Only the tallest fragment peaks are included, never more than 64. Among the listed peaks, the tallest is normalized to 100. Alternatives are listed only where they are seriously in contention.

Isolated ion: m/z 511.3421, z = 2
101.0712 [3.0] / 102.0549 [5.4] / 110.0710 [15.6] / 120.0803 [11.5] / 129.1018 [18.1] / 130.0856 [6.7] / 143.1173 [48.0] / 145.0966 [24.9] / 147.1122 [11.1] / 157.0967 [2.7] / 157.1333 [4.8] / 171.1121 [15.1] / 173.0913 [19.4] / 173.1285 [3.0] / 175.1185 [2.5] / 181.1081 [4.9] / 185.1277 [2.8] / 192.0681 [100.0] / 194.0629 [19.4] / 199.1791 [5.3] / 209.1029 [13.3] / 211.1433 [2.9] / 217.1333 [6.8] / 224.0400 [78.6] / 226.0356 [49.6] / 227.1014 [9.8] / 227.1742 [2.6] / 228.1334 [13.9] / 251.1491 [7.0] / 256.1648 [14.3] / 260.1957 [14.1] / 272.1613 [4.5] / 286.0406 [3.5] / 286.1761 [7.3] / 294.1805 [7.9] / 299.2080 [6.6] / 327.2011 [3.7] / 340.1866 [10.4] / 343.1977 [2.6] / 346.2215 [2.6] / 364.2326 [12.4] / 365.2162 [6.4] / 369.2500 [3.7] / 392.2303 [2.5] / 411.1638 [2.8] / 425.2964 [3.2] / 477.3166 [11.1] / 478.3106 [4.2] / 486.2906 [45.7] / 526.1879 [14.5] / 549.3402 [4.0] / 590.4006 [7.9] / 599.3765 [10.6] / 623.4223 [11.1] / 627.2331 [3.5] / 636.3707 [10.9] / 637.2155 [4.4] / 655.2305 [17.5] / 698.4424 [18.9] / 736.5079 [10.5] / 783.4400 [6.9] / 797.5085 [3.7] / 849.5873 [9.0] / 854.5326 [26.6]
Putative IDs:
1) TALLIHLLK - 98%
Modifications: none
Elemental formula: C49H88N12O11
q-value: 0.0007
Neutral mass: 1020.670 Da
Order not shown by the fragments: T1-A2, I5-L7
Annotation: 110.0710: imm(H) | 129.1018: y1-H2O | 130.0856: y1-NH3 | 145.0966: a2 | 147.1122: y1 | 173.0913: b2 | 260.1957: y2 | 286.1761: b3 | 425.2964: y7++ | 623.4223: y5 | 736.5079: y6 | 849.5873: y7

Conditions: Enzyme: trypsin. Measured on Q Exactive HF.